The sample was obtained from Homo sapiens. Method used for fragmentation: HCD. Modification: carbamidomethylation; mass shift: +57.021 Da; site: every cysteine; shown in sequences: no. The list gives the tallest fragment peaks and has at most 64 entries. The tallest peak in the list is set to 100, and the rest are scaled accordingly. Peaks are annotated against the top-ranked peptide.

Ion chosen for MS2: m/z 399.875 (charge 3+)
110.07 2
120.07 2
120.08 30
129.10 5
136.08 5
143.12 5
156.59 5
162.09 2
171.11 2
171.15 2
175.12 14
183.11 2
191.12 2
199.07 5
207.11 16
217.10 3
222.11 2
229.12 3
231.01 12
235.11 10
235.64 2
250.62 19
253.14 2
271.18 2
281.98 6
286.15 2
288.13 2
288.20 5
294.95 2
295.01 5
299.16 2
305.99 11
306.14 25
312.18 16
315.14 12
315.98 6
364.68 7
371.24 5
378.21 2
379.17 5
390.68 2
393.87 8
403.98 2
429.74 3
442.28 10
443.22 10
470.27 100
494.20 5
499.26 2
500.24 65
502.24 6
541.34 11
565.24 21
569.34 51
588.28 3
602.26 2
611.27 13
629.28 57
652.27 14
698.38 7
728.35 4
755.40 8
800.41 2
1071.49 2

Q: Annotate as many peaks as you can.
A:
175.12 → y1 +R
312.18 → y2 +H
156.59 → y2(2+)
443.22 → y3 +M
222.11 → y3(2+)
500.24 → y4 +G
250.62 → y4(2+)
629.28 → y5 +E
315.14 → y5(2+)
728.35 → y6 +V
364.68 → y6(2+)
286.15 → b2 +RE
470.27 → b4 +LA
235.64 → b4(2+)
569.34 → b5 +V
698.38 → b6 +E
755.40 → b7 +G
378.21 → b7(2+)
611.27 → y5-H2O
306.14 → y5-H2O(2+)
191.12 → b3-H2O(2+)
371.24 → a3
442.28 → a4
541.34 → a5
393.87 → p-H2O(3+)
143.12 → int AV-CO
171.11 → int AV
229.12 → int VE
110.07 → imm(H)

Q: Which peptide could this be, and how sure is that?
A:
1. RELAVEGMHR (prob. 99%)
Apparently also in the isolation window: FSADGM[+15.9949]R [z=2] - b2 235.11, y3 379.17, y4 494.20, y5 565.24, y6 652.27